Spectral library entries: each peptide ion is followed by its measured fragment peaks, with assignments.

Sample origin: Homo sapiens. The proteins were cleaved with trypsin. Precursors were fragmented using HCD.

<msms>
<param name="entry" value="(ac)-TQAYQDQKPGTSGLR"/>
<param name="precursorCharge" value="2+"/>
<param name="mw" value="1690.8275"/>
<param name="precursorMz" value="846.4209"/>
<masses>116.071 136.076 143.081 161.092 175.119 226.119 228.097 230.113 244.129 254.113 272.123 292.130 301.150 325.150 343.161 345.221 363.168 372.155 407.157 424.177 432.254 460.219 478.184 478.233 488.212 500.247 506.224 590.322 593.811 606.244 616.274 634.281 670.357 675.343 687.378 710.862 731.297 749.310 766.384 774.888 806.885 815.360 815.487 815.893 819.889 824.408 828.404 828.904 829.395 837.413 857.479 877.359 926.506 943.531 1005.474 1058.554 1100.563 1169.590 1186.619 1228.612 1332.653 1349.676 1403.691 1420.714</masses>
<heights>0.043 0.017 0.043 0.036 0.054 0.024 0.029 0.034 0.045 0.178 0.216 0.024 0.055 0.145 0.319 0.025 0.026 0.043 0.025 0.019 0.044 0.021 0.028 0.025 0.048 0.025 0.071 0.047 0.058 0.022 0.028 0.035 0.019 0.154 1.000 0.177 0.036 0.046 0.029 0.060 0.031 0.036 0.118 0.039 0.025 0.188 0.047 0.087 0.043 0.869 0.022 0.031 0.030 0.255 0.024 0.273 0.022 0.038 0.272 0.020 0.029 0.189 0.036 0.250</heights>
<ion>"a1" "immonium Y" "" "" "y1" "" "" "" "a2" "b2-H2O" "b2" "int YQ" "" "b3-H2O" "b3" "y3" "int QAY" "" "int YQD" "" "y4" "" "" "" "b4-H2O" "int QDQK" "b4" "y6" "y11^2" "" "b5-H2O" "b5" "y7-NH3" "y12^2" "y7" "y13^2" "b6-H2O" "b6" "y14-NH3^2" "y14^2" "" "" "" "" "" "" "" "" "" "p-H2O^2" "" "b7" "y9-NH3" "y9" "" "y10" "" "y11-NH3" "y11" "" "y12-NH3" "y12" "y13-NH3" "y13"</ion>
</msms>
Chance of being right: 0.99